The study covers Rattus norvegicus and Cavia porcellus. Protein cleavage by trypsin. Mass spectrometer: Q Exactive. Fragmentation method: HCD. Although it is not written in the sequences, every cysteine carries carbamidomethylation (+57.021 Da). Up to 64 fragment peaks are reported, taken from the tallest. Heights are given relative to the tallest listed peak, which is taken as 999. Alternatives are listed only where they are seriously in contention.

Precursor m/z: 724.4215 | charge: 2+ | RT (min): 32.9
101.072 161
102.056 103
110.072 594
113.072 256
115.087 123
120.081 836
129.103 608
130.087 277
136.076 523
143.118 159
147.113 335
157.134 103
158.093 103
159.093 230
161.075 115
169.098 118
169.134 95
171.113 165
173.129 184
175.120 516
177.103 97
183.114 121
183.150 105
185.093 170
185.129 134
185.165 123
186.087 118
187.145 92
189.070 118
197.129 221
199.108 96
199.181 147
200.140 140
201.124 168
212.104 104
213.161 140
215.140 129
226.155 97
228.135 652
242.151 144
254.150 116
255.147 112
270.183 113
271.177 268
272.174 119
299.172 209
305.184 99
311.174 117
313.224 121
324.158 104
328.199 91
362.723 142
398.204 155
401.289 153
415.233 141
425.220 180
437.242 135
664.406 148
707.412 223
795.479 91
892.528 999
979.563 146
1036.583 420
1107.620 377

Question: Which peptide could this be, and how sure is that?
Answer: {"GGLIAGSPAPPELIR": "high"}

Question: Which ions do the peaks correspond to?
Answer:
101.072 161 unknown
102.056 103 imm(E)
110.072 594 unknown
113.072 256 unknown
115.087 123 unknown
120.081 836 unknown
129.103 608 unknown
130.087 277 unknown
136.076 523 unknown
143.118 159 unknown
147.113 335 unknown
157.134 103 unknown
158.093 103 y1-NH3
159.093 230 unknown
161.075 115 unknown
169.098 118 unknown
169.134 95 unknown
171.113 165 unknown
173.129 184 unknown
175.120 516 y1
177.103 97 unknown
183.114 121 unknown
183.150 105 unknown
185.093 170 unknown
185.129 134 unknown
185.165 123 unknown
186.087 118 unknown
187.145 92 unknown
189.070 118 unknown
197.129 221 unknown
199.108 96 unknown
199.181 147 unknown
200.140 140 a3
201.124 168 unknown
212.104 104 unknown
213.161 140 unknown
215.140 129 unknown
226.155 97 unknown
228.135 652 b3
242.151 144 internal IAG
254.150 116 unknown
255.147 112 unknown
270.183 113 unknown
271.177 268 y2-NH3
272.174 119 unknown
299.172 209 unknown
305.184 99 unknown
311.174 117 unknown
313.224 121 unknown
324.158 104 internal PPE
328.199 91 unknown
362.723 142 unknown
398.204 155 unknown
401.289 153 y3
415.233 141 unknown
425.220 180 unknown
437.242 135 internal PPEL
664.406 148 unknown
707.412 223 y6-NH3
795.479 91 y7
892.528 999 y8
979.563 146 y9
1036.583 420 y10
1107.620 377 y11